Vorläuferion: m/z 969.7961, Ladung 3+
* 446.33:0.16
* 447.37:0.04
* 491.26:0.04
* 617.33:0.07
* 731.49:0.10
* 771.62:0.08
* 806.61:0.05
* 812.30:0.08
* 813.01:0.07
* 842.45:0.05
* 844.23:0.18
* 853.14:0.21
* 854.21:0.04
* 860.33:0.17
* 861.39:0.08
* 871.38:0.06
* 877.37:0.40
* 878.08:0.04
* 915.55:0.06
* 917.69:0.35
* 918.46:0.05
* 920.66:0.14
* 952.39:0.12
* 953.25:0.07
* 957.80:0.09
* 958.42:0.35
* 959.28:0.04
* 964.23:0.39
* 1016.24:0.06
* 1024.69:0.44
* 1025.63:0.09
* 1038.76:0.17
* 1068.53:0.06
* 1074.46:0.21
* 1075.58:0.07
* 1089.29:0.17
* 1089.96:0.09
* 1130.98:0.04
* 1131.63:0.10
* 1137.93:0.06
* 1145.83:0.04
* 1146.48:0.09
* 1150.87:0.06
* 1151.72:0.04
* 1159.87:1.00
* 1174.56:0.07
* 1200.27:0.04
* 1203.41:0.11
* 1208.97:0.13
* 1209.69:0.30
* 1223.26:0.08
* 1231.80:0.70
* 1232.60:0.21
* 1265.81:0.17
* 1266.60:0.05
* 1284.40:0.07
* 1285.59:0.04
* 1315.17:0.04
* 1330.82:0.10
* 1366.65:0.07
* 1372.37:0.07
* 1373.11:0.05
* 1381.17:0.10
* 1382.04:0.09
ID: YDVLVGNAHVTDKEYEVDENGNPTTK
Assignment confidence: near certain, 99%
Modified residues: none
Formula: C125H191N33O47
Monoisotopic mass: 2906.3570 Da
Mass error: +3.3 ppm
Share of listed intensity explained: 68%
Backbone bonds with an ion: 18 of 25
Protein: Listeria/Bacterioides repeat-containing protein (SAMN02745229_03511, A0A1M6DFM6)
Protein positions: 1391-1416
Measured neutral mass: 2906.366 Da
Order taken from the database: Y1-D2, N7-A8, H9-V10, T11-D12, K13-E14, V17-D18, P23-T24
Explained peaks: y4+ at 446.33; y4+ M+1 at 447.37; b4+ at 491.26; y6+ at 617.33; y7+ at 731.49; b14++ at 771.62; y14++ at 812.30; y8-H2O+ at 842.45; b15++ at 853.14; y8+ at 860.33; y8+ M+1 at 861.39; y24+++ at 877.37; b16++ at 917.69; y16++ at 920.66; b9-NH3+ at 952.39; b9-NH3+ M+1 at 953.25; b18++ at 1024.69; y18++ at 1038.76; b10+ at 1068.53; y10+ at 1074.46; y10+ M+1 at 1075.58; b19++ at 1089.29; y20++ at 1130.98; b20++ at 1146.48; y21++ at 1159.87; b21++ at 1174.56; y11+ at 1203.41; y22++ at 1208.97; b22++ at 1231.80; y23++ at 1265.81; b12+ at 1284.40; b12+ M+1 at 1285.59; y24++ at 1315.17; b24++ at 1330.82; y12+ at 1366.65; b25++ at 1381.17

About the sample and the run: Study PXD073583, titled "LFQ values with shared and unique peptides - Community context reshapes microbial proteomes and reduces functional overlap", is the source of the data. Enzyme: trypsin. Peptides were fragmented with CID. Fragment m/z values are accurate only to about 0.5.